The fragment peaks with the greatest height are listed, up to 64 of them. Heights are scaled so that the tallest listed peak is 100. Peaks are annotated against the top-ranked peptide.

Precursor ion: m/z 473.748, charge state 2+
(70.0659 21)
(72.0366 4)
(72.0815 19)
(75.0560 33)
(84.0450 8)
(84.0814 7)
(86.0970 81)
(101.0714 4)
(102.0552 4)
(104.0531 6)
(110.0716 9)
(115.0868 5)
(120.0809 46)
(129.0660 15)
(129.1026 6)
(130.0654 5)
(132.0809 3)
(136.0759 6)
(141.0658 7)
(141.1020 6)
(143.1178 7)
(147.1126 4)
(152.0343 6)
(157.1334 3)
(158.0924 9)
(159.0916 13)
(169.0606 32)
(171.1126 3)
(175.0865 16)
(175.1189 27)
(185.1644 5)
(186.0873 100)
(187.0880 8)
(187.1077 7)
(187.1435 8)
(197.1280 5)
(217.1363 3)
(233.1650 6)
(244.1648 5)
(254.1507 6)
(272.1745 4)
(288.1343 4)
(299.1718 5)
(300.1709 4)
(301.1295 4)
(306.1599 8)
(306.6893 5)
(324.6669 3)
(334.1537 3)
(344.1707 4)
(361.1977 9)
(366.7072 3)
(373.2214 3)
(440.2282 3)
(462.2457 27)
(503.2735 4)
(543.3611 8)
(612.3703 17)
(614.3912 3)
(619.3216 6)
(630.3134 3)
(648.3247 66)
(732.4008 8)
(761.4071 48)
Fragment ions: y1 at 175.1189; y2 at 361.1977; y3 at 462.2457; y4 at 648.3247; y4(2+) at 324.6669; y5 at 761.4071; b2 at 186.0873; b3 at 299.1718; y2-17 at 344.1707; y4-18 at 630.3134; b2-17 at 169.0606; a2 at 158.0924; int IW-28 at 272.1745; int WT at 288.1343; int IW at 300.1709; immonium Q-17 at 84.0450; immonium L/I at 86.0970; immonium Q at 101.0714; immonium W at 159.0916
Proposed peptide: GQIWTWR
ID confidence: very high
PTMs: none
Elemental formula: C45H63N13O10
Monoisotopic mass: 945.4821 Da
Share of listed intensity explained: 55%
Residues whose order the peaks leave open: G1-Q2

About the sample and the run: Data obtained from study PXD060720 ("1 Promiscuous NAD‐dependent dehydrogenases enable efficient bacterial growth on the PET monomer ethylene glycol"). Organism(s): Paracoccus denitrificans SD1. Recorded for this sample: material: cells. Enzyme used for proteolysis: trypsin. Recorded with HCD fragmentation (instrument: Orbitrap Exploris 480).